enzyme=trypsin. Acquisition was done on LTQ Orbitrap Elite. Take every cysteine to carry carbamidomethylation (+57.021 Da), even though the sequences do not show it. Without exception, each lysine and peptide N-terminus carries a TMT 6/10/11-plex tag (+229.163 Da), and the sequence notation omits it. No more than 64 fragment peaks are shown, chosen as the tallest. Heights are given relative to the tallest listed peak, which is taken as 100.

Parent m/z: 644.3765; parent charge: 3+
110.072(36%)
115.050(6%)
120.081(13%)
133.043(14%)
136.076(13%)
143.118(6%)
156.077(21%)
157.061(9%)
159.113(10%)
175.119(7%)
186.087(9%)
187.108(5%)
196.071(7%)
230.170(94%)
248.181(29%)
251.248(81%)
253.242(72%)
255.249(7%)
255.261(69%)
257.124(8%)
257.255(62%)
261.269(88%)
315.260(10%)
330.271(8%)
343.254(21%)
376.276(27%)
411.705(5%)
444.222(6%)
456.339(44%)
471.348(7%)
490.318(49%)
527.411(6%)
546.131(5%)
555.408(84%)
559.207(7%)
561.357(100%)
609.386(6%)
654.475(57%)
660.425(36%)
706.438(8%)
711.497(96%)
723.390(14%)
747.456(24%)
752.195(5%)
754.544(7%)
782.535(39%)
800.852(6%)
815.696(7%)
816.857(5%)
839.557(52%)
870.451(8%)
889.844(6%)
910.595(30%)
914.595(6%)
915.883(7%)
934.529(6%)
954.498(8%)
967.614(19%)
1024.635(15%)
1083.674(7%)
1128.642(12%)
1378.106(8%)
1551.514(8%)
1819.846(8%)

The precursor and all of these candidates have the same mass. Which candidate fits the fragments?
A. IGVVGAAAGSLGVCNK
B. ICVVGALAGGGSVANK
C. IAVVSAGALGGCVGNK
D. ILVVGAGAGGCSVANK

Choice D, ILVVGAGAGGCSVANK. How many b and y ions match? 3 for A, 6 for B, 3 for C and 15 for D.

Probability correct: 0.99
Explained peaks: y(1) (376.276), y(2) (490.318), y(3) (561.357), y(4) (660.425), y(5) (747.456), b(1) (343.254), b(2) (456.339), b(3) (555.408), b(4) (654.475), b(5) (711.497), b(6) (782.535), b(7) (839.557), b(8) (910.595), b(9) (967.614), b(10) (1024.635), a(1) (315.260), a(3) (527.411), a(6) (754.544), int GG (115.050), int SV-CO (159.113), int AN (186.087), int SV (187.108), int GAGA (257.124), immonium C(cam) (133.043), cleaved tag (230.170)